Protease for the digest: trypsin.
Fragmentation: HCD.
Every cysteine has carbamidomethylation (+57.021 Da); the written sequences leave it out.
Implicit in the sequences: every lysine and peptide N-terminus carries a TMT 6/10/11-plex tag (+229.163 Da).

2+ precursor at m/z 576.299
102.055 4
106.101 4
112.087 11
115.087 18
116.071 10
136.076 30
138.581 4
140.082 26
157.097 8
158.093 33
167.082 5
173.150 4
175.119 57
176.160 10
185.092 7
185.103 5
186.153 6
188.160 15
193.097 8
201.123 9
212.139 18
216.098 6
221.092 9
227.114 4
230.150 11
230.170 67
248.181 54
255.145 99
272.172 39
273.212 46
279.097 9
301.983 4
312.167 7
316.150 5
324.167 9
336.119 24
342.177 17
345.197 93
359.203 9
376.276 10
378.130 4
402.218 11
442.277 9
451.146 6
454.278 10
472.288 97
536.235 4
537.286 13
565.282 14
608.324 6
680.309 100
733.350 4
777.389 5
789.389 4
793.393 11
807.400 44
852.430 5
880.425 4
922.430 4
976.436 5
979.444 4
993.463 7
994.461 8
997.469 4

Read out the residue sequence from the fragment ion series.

Neutral mass 1150.583 Da (precursor m/z 576.299, 2+).

y ladder, starting at 19.018 for water plus a proton, read from the C-terminus:
y1 175.119: +156.101 = R
y2 272.172: +97.053 = P
y3 359.203: +87.031 = S
y4 472.288: +113.085 = L/I
y ion 807.400: +335.112 = a gap, left open
From the last y ion to the intact peptide (MH+): 344.19 = a gap consistent with D, after taking off the terminal +229.16

b series, read from the N-terminus, starting from a proton (1.007):
b1 345.197: +344.190 = a gap consistent with D, after taking off the terminal +229.16
b2 402.218: +57.021 = G
b3 565.282: +163.064 = Y
b4 680.309: +115.027 = D
b5 793.393: +113.084 = L/I
b6 880.425: +87.032 = S
Step from the final b ion to the whole peptide (MH+ - H2O): 253.16 = a gap that may be P + R (this step gives no order)

So far the sequence reads <gap 344.190>GYDLSPR, with masses in place of the unread parts. Leu and Ile weigh the same, so both are written L.

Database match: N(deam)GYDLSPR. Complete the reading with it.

344.190 = (tmt)-N(deam) (calculated 344.190)
The whole peptide comes to 1150.582 Da, against 1150.583 measured.

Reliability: 99%
Ions assigned:
| m/z | ion |
|---|---|
| 112.087 | immonium R-NH3 |
| 136.076 | immonium Y |
| 157.097 | internal SP-CO |
| 158.093 | y1-NH3 |
| 167.082 | internal SP-H2O |
| 175.119 | y1 |
| 185.092 | internal SP |
| 193.097 | internal GY-CO |
| 201.123 | internal LS |
| 221.092 | internal GY |
| 230.170 | cleaved tag |
| 255.145 | y2-NH3 |
| 272.172 | y2 |
| 279.097 | internal YD |
| 316.150 | internal DLS |
| 336.119 | internal GYD |
| 342.177 | y3-NH3 |
| 345.197 | b1 |
| 359.203 | y3 |
| 402.218 | b2 |
| 454.278 | y4-H2O |
| 472.288 | y4 |
| 537.286 | a3 |
| 565.282 | b3 |
| 680.309 | b4 |
| 733.350 | y6-NH3 |
| 789.389 | y7-H2O |
| 793.393 | b5 |
| 807.400 | y7 |
| 852.430 | a6 |
| 880.425 | b6 |